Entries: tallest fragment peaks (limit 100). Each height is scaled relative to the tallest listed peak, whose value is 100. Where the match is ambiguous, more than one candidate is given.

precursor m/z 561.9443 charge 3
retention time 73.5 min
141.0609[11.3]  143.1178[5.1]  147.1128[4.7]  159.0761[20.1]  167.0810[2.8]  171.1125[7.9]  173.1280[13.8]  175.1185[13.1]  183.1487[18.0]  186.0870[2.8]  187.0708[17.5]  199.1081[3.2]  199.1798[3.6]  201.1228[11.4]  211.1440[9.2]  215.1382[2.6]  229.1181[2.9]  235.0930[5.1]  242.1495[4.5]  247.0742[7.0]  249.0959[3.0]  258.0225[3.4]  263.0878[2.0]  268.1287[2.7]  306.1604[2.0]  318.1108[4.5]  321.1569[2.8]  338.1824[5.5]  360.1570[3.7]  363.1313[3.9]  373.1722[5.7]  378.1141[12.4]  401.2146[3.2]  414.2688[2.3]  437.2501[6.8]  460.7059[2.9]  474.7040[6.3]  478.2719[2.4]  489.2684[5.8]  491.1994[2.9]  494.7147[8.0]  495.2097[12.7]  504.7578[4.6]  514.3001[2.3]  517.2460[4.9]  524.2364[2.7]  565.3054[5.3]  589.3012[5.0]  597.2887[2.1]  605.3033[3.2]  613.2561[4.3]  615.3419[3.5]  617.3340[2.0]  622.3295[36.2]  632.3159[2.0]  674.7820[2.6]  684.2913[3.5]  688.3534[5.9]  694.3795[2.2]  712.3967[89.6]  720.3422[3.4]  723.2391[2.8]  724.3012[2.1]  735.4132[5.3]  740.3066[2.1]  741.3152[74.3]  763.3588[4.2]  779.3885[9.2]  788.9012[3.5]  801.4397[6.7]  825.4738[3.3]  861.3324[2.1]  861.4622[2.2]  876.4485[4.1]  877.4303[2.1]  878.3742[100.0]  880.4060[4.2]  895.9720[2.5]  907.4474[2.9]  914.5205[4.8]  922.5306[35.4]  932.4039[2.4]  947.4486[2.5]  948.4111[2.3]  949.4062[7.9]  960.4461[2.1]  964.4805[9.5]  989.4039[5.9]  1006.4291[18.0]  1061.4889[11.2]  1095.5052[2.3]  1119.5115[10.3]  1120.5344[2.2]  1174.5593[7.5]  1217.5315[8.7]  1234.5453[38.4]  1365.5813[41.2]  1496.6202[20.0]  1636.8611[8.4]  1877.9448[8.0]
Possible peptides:
1) LISM[Oxidation]QMGGDLGQVYR (confidence 0.85)
2) anything else (confidence 0.15)
Calculated monoisotopic mass: 1682.8120 Da; Explained intensity: 13%; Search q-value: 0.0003; Neutral mass: 1682.811 Da; Stretches of unproven order: L1-Q5, G8-D9
Annotation:
622.3295 y5+
175.1185 y1+
1119.5115 b11+
964.4805 y9+
949.4062 b9+
437.2501 y3+
338.1824 y2+
735.4132 y6+
565.3054 y4+
589.3012 b5+
199.1798 a2+
720.3422 b6+
605.3033 y5-NH3+
907.4474 y8+
321.1569 y2-NH3+
947.4486 y9-NH3+
1095.5052 y10+
Further peaks fit a co-eluting peptide: GEMMDLQHGAC[Carbamidomethyl]FMR (3+, m/z 561.57): b2+ 187.0708, y2+ 306.1604, b3+ 318.1108, y4+ 613.2561, y5+ 684.2913, y6+ 741.3152, y7+ 878.3742, y8+ 1006.4291, y10+ 1234.5453, y11+ 1365.5813, y12+ 1496.6202

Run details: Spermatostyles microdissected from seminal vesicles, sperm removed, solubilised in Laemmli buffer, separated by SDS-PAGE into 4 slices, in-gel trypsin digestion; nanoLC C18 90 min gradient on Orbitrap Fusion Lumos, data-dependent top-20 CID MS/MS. Conditions of this sample: organism: Cuerna striata; material: spermatostyles (pooled from several males); extract: SDS-PAGE gel slice, in-gel tryptic digest; fraction: gel slice 3. The protein sample was treated with trypsin for digestion. Spectra from Orbitrap Fusion Lumos.